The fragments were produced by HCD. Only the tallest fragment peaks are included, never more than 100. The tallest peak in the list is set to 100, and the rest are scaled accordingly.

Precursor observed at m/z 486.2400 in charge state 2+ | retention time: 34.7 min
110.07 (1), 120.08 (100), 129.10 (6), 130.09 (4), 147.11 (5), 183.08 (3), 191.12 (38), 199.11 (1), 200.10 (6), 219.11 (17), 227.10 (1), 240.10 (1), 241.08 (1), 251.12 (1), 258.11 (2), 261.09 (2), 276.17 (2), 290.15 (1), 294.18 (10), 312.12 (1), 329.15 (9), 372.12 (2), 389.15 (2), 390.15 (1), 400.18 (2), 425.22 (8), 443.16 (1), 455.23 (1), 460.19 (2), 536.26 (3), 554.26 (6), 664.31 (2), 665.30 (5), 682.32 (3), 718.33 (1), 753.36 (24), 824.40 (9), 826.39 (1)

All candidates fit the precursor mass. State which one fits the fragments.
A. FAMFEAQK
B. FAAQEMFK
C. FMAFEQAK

Candidate B: FAAQEMFK.

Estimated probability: 0.90
Fragment matches: 120.08 [F immonium], 191.12 [a2], 753.36 [y6], 219.11 [b2], 294.18 [y2], 824.40 [y7], 329.15 [internal AQE], 425.22 [y3], 554.26 [y4], 129.10 [y1-H2O], 200.10 [internal AQ], 665.30 [y5-NH3], 147.11 [y1], 130.09 [y1-NH3], 536.26 [y4-H2O], 682.32 [y5], 258.11 [internal QE], 389.15 [internal QEM], 460.19 [internal AQEM], 664.31 [y5-H2O], 276.17 [y2-H2O], 261.09 [internal EM], 400.18 [internal AAQE], 290.15 [b3], 240.10 [internal QE-H2O]